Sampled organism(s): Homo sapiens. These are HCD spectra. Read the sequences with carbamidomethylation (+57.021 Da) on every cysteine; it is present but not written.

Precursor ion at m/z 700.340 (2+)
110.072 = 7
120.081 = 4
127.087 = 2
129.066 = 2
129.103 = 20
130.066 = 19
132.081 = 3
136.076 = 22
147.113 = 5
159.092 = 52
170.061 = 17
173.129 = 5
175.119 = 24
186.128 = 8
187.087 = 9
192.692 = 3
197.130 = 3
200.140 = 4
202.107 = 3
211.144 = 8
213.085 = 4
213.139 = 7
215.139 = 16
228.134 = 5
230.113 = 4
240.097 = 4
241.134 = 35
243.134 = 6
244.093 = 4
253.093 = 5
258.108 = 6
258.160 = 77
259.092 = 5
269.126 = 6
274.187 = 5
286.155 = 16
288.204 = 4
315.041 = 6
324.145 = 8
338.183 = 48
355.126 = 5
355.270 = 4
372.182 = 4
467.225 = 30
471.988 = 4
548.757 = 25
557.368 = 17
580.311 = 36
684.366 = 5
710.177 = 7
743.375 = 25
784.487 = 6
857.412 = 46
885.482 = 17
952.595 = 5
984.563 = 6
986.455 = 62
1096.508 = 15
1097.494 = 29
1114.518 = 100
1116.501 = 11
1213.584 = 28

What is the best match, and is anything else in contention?
WVQENYLEYR
Estimated confidence: very strong
Other possibilities: none close

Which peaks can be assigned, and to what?
136.076: imm(Y) | 159.092: imm(W) | 175.119: y1 | 200.140: internal VQ-CO | 215.139: internal LE-CO | 228.134: internal VQ | 230.113: internal QE-CO | 240.097: internal QE-H2O | 243.134: internal LE | 244.093: internal EN | 258.108: internal QE | 258.160: a2 | 286.155: b2 | 338.183: y2 | 467.225: y3 | 548.757: y8-H2O 2+ | 580.311: y4 | 743.375: y5 | 857.412: y6 | 986.455: y7 | 1096.508: y8-H2O | 1097.494: y8-NH3 | 1114.518: y8 | 1213.584: y9

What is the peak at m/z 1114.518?
At m/z 1114.518: y8, corresponding to the last 8 residues (QENYLEYR), charge 1+.

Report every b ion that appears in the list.
b2.

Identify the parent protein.
Melanoma-associated antigen 4 (MAGEA4, P43358), residues 251 to 260; the same sequence is also encoded elsewhere (other genes: 3).

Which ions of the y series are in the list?
y1, y2, y3, y4, y5, y6, y7, y8 and y9.